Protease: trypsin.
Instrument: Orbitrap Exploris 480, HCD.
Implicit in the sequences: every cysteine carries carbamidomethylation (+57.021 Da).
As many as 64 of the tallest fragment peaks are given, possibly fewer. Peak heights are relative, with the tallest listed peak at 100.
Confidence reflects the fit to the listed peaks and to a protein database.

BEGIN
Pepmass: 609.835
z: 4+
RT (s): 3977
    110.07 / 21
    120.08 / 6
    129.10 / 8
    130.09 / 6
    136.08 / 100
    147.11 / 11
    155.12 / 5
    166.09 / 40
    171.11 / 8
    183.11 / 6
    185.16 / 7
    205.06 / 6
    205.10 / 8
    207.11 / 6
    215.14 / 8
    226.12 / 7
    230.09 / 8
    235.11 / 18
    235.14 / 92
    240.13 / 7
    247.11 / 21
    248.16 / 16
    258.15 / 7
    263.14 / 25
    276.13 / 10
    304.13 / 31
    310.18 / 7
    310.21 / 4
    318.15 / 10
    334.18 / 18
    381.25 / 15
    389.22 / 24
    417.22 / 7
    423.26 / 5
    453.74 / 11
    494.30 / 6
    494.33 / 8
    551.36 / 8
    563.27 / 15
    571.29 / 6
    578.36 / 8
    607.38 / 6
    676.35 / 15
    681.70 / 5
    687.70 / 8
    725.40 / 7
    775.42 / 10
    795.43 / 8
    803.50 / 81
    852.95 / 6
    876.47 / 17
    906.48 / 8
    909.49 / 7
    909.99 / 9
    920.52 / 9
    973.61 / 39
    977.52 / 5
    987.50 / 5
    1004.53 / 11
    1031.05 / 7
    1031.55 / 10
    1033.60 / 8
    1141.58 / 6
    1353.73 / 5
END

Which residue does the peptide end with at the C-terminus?
Lysine, i.e. K.

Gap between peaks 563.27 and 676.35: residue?
The distance between the peaks is 113.08, which fits the residue mass of leucine or isoleucine (L/I), 113.08.

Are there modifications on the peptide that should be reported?
No reportable modification.

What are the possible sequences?
YVLGSVLDHVVLHQTVIGEETK
Conf.: secure, 99%

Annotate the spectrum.
mz,ion
110.07,imm H
129.10,y1-H2O
130.09,y1-NH3
136.08,imm Y
147.11,y1
171.11,LG internal
235.14,a2
240.13,LGS-H2O internal
248.16,y2
258.15,LGS internal
263.14,b2
563.27,y5
571.29,y10 2+
676.35,y6
687.70,y19 3+
725.40,y20 3+
775.42,y7
795.43,y14 2+
852.95,y15 2+
876.47,y8
909.49,y16 2+
909.99,y16 2+ isotope
987.50,y9-NH3
1004.53,y9
1031.05,y19 2+
1031.55,y19 2+ isotope
1141.58,y10
1353.73,y12
Probably co-isolated: VM[Oxidation]GLPVIAIYK, charge 2, m/z 610.36; its peaks: b2 247.11, b3 304.13, y2 310.18, b4 417.22, y3 423.26, y4 494.30, y5 607.38, y7 803.50, y9 973.61